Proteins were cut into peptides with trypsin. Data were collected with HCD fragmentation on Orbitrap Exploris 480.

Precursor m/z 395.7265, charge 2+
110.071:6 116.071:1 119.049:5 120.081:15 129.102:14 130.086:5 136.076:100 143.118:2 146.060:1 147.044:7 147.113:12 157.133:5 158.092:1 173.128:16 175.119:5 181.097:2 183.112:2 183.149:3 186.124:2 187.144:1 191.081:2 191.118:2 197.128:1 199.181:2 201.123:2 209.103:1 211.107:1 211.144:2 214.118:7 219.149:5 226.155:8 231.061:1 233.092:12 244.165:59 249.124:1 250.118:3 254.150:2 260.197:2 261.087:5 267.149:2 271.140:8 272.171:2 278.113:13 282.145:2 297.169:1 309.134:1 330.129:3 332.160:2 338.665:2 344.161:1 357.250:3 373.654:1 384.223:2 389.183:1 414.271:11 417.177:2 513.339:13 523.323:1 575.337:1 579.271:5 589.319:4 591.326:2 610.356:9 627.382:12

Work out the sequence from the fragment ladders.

Since the precursor at m/z 395.7265 has charge 2+, its neutral mass is 789.438 Da.

y ions read from the C-terminal end; the starting point is water plus a proton (19.018):
y1 147.113: +128.095 = K
y2 244.165: +97.052 = P
y3 357.250: +113.085 = L/I
y4 414.271: +57.021 = G
y5 513.339: +99.068 = V
y6 627.382: +114.043 = N
From: last y ion; to: whole peptide (MH+); difference: 163.06 = Y

The sequence assigned to this spectrum is YNVGLPK, and its computed mass is 789.438 Da. The ladders do not distinguish L from I.

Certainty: firm
Peak identities: 129.102 is y1-18, 130.086 is y1-17, 136.076 is imm(Y), 147.113 is y1, 183.149 is LP-28 internal, 186.124 is NV-28 internal, 211.144 is LP internal, 214.118 is NV internal, 226.155 is y2-18, 244.165 is y2, 250.118 is a2, 261.087 is b2-17, 271.140 is NVG internal, 278.113 is b2, 357.250 is y3, 384.223 is NVGL internal, 414.271 is y4, 417.177 is b4-17, 513.339 is y5, 610.356 is y6-17, 627.382 is y6